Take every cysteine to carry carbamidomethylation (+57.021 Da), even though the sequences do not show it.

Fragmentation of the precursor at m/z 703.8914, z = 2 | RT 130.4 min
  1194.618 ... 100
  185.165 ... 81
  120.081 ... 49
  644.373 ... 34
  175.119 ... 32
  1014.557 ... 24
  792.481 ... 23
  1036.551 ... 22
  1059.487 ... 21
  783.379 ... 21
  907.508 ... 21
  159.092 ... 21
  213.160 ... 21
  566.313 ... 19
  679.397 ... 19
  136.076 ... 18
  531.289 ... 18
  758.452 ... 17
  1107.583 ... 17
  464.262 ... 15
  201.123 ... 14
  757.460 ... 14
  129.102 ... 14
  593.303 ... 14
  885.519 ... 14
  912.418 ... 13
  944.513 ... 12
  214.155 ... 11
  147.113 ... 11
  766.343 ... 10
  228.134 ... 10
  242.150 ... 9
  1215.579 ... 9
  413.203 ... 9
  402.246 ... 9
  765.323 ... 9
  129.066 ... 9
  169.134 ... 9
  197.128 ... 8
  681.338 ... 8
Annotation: 120.08 (imm(F)); 175.12 (y1); 185.17 (a2); 201.12 (internal IS); 213.16 (b2); 566.31 (y4); 679.40 (y5); 792.48 (y6); 907.51 (y7); 1036.55 (y8); 1107.58 (y9); 1194.62 (y10)
Candidate sequences:
1. VISAEDLLFLMR: very high
Modifications: none
Mass error: +3.1 ppm
Intensity explained: 52%
Protein: SPT3, SAGA and STAGA complex component (Supt3, B0QZW4)
Protein positions: 70-81
Protein's organism: Mus musculus
Measured neutral mass: 1405.768 Da
Residues whose order the peaks leave open: V1-I2, F9-M11

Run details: This one is from Mus musculus. Cleavage enzyme: trypsin. Tandem mass spectra were obtained on Orbitrap Exploris 480 by means of HCD fragmentation.